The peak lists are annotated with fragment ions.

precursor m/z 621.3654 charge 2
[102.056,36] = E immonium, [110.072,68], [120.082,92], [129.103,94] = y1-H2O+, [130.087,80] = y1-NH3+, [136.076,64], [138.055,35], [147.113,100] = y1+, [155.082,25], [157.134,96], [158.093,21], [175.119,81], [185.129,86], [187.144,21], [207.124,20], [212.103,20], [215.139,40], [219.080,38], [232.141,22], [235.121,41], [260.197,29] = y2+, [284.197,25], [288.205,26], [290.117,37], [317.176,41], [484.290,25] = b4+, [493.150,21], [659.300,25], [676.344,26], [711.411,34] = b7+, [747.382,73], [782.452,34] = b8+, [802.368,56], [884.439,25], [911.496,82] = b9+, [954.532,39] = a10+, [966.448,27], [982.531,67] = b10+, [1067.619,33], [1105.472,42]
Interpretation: VRIDGVAAEAIK
Assignment confidence: 99%
Alternatives: nothing close
Molecular formula: C54H96N16O17
Calculated mass: 1240.7139 Da

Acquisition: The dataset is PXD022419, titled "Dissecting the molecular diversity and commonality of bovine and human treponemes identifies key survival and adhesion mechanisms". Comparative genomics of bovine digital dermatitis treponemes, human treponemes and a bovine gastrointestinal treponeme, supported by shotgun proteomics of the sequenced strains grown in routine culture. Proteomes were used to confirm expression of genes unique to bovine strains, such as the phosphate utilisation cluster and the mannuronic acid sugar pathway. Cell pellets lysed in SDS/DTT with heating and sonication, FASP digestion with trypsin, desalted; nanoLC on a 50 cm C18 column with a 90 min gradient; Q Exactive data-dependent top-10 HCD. Recorded for this sample: material: cell pellet. Proteins were digested with trypsin. Mass spectrometer used: Q Exactive.